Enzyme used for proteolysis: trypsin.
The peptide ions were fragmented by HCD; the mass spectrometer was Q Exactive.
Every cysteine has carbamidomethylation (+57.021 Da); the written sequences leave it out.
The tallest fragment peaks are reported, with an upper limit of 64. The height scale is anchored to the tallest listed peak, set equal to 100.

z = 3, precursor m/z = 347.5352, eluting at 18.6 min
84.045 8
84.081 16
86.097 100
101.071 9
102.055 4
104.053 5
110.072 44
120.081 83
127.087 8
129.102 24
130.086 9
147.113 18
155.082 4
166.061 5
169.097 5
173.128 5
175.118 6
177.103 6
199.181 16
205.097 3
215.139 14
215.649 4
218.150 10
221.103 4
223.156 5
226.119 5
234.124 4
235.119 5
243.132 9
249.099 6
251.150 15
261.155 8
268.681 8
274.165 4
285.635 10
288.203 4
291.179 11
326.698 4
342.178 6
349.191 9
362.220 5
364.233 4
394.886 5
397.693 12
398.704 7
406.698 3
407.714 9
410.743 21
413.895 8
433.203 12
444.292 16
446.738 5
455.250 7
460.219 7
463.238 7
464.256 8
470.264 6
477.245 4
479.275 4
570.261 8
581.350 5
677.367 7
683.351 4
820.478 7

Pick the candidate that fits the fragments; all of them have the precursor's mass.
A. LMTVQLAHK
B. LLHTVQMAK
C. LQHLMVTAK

Candidate B. Matched b and y ions per candidate: 2 for A, 8 for B and 3 for C.

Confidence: 99%
Peak annotations: 84.045 = imm(Q-NH3), 84.081 = imm(K-NH3), 86.097 = imm(L/I), 101.071 = imm(Q), 104.053 = imm(M), 110.072 = imm(H), 129.102 = y1-H2O+, 130.086 = y1-NH3+, 147.113 = y1+, 199.181 = a2+, 218.150 = y2+, 349.191 = y3+, 364.233 = b3+, 398.704 = y7-H2O++, 407.714 = y7++, 455.250 = y8-H2O++, 460.219 = y4-NH3+, 464.256 = y8++, 477.245 = y4+, 677.367 = y6+